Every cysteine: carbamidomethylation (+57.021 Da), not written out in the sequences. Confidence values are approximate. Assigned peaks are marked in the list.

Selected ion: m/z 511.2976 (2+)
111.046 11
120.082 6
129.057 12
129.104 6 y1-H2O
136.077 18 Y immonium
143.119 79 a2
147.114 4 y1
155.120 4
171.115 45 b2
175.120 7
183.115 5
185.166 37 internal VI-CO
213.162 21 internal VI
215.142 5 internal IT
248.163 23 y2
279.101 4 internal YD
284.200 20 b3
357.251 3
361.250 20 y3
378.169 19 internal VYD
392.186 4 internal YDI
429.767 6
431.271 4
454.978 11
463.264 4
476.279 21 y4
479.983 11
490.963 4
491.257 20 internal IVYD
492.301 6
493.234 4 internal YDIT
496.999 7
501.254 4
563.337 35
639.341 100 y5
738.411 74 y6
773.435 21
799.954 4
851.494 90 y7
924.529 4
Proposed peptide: AVIVYDITK
Est. probability: 0.90
Mods: none | Chemical formula: C48H80N10O14 | Share of listed intensity explained: 78% | Backbone bonds with an ion: 7 of 8 | Stretches of unproven order: A1-V2

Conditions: The biological source of the sample is Homo sapiens. Fragmented using HCD.